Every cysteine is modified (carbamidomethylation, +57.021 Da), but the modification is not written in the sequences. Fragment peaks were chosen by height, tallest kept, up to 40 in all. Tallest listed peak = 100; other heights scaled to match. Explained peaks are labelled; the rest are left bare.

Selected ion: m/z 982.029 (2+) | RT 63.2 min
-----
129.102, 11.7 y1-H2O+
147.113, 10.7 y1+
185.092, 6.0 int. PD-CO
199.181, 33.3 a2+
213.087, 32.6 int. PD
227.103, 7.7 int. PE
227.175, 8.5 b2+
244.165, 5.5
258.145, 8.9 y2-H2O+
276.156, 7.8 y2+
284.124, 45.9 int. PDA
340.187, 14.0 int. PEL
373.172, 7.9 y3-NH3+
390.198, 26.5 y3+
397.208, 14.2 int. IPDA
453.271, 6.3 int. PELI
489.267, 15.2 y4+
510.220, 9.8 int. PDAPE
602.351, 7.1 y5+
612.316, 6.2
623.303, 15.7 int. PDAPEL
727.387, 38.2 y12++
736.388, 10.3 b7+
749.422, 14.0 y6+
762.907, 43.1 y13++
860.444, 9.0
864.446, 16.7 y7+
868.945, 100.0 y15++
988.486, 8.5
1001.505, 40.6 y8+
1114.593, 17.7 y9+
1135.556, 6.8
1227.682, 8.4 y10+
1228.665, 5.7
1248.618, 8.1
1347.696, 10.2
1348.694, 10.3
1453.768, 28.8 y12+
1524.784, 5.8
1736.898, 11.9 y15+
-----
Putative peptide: LIPDAPELIHDFLVNEK
Reliability: 99%
Not ruled out: none
Chemical formula: C91H143N21O27 | Calculated mass: 1962.0462 Da | Species: Homo sapiens | Measured neutral mass: 1962.043 Da | Residues the ladder does not order: P3-D4, P6-E7

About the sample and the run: Sample species: Homo sapiens. Fragmentation | HCD.